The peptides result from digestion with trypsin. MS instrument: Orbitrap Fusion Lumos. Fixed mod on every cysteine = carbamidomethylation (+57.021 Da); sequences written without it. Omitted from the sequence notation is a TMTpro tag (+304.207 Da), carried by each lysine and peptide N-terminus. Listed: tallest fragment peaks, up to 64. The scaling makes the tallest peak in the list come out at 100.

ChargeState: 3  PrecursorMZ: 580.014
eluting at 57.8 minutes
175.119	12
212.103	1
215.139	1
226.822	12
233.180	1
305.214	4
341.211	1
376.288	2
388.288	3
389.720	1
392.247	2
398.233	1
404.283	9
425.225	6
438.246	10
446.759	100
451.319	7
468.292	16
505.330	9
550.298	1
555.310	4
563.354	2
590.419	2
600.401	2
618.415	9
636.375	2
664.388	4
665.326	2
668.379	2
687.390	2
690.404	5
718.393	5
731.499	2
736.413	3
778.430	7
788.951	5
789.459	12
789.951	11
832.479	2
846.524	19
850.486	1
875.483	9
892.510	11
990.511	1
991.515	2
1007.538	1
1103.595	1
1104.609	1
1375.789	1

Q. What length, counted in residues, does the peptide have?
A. 13 residues.

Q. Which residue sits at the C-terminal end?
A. R = arginine.

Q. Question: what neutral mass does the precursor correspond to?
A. Subtract 1.00728 from the m/z and multiply the result by 3: 1737.020 Da.

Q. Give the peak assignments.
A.
| m/z | ion |
|---|---|
| 175.119 | y1+ |
| 468.292 | y4+ |
| 341.211 | y6++ |
| 398.233 | y7++ |
| 892.510 | y8+ |
| 446.759 | y8++ |
| 1007.538 | y9+ |
| 404.283 | b1+ |
| 505.330 | b2+ |
| 618.415 | b3+ |
| 731.499 | b4+ |
| 846.524 | b5+ |
| 664.388 | y6-NH3+ |
| 778.430 | y7-NH3+ |
| 389.720 | y7-NH3++ |
| 875.483 | y8-NH3+ |
| 438.246 | y8-NH3++ |
| 990.511 | y9-NH3+ |
| 1103.595 | y10-NH3+ |
| 600.401 | b3-H2O+ |
| 376.288 | a1+ |
| 590.419 | a3+ |
| 212.103 | int. PN |
| 215.139 | int. TI |
| 425.225 | int. PNGR |
| 305.214 | cleaved tag |

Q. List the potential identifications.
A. VTIIDPNGRPPVR (secure, 99%)